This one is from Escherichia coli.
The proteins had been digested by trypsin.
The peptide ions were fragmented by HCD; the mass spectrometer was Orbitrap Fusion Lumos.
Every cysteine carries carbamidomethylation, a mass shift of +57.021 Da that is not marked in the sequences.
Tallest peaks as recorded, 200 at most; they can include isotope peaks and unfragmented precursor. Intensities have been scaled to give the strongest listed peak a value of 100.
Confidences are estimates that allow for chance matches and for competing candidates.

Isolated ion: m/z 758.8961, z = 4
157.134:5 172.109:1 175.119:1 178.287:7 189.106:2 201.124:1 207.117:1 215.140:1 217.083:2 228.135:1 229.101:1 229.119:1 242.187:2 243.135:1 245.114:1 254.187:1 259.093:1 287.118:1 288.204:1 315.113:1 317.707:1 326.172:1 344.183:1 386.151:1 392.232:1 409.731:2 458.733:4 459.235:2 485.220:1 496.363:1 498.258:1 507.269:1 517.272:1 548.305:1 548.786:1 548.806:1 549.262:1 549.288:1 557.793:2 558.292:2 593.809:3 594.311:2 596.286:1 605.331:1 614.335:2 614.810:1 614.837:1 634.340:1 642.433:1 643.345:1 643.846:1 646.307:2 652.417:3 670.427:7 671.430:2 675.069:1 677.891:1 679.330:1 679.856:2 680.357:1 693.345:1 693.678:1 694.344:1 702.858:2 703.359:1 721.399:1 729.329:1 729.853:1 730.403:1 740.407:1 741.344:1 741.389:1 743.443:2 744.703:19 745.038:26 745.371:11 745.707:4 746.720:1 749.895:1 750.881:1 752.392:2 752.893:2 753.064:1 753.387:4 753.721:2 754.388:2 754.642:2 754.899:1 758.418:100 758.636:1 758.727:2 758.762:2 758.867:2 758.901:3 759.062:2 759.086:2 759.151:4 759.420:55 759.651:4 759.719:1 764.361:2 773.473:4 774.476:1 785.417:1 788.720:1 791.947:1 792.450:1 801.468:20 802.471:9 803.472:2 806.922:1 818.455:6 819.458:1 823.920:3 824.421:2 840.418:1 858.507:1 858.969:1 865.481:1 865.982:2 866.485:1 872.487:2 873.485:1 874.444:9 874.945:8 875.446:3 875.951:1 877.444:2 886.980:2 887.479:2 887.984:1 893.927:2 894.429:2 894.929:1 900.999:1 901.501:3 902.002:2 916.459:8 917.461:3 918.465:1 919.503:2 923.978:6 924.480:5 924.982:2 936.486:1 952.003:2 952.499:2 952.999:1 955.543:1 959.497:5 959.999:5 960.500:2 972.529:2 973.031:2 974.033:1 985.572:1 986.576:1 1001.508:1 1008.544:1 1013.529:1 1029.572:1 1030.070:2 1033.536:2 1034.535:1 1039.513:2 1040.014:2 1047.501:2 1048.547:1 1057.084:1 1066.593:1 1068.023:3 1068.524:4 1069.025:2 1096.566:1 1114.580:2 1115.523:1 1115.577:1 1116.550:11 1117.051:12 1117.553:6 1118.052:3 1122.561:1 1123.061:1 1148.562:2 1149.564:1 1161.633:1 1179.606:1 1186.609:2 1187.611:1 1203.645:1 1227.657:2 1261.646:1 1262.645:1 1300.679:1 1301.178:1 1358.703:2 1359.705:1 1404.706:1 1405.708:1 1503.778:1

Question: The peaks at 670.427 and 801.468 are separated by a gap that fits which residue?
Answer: That is a gap of 131.041, so it matches methionine (M) (residue mass 131.040).

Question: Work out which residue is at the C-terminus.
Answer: Lysine, symbol K.

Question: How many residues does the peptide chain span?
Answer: Residue count: 27.

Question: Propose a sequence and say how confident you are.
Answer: RILLSSMPGCAVTE(me)VE(me)IDGVLHEYSTK
Certainty: 0.90

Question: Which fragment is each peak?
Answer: 745.038: y20+++ 13C | 801.468: b7+ | 744.703: y20+++ | 1117.051: y20++ 13C | 745.371: y20+++ 13C2 | 1116.550: y20++ | 874.444: y15++ | 802.471: b7+ 13C | 874.945: y15++ 13C | 670.427: b6+ | 923.978: y16++ | 1117.553: y20++ 13C2 | 959.497: y17++ | 924.480: y16++ 13C | 959.999: y17++ 13C | 773.473: a7+ | 1068.524: y19++ 13C | 745.707: y20+++ 13C3 | 875.446: y15++ 13C2 | 652.417: b6-H2O+ | 1068.023: y19++ | 1118.052: y20++ 13C3 | 823.920: y14++ | 593.809: b11++ | 1186.609: b11+ | 558.292: b10++ | 754.642: precursor-NH3++++ | 594.311: b11++ 13C | 1148.562: y10+ | 1039.513: y18++ | 1040.014: y18++ 13C | 752.893: y13++ 13C | 752.392: y13++ | 803.472: b7+ 13C2 | 671.430: b6+ 13C | 924.982: y16++ 13C2 | 764.361: y6+ | 960.500: y17++ 13C2 | 824.421: y14++ 13C | 702.858: y12++ | 1033.536: y9+ | 877.444: y7+ | 1069.025: y19++ 13C2 | 1261.646: y11+ | 1034.535: y9+ 13C | 386.151: internal PGCA | 1149.564: y10+ 13C | 1203.645: b22++ | 315.113: internal PGC | 955.543: b9+ | 1187.611: b11+ 13C | 1405.708: y12+ 13C | 643.345: b12++ | 245.114: internal TE(me) | 693.345: y18+++ | 243.135: internal E(me)V | 201.124: internal LS | 1262.645: y11+ 13C | 1404.706: y12+ | 485.220: internal PGCAV | 774.476: a7+ 13C | 229.101: internal MP | 496.363: b4+ | 549.288: b10-H2O++ | 693.678: y18+++ 13C | 326.172: y8+++ | 517.272: y9++ | 229.119: internal ID | 703.359: y12++ 13C | 875.951: y15++ 13C3 | 498.258: y4+ | 643.846: b12++ 13C | 1503.778: y13+ | 392.232: b7-H2O++ | 754.899: precursor-NH3++++ 13C | 215.140: internal E(me)V-CO | 642.433: a6+ | 634.340: b12-H2O++ | 344.183: internal VTE(me)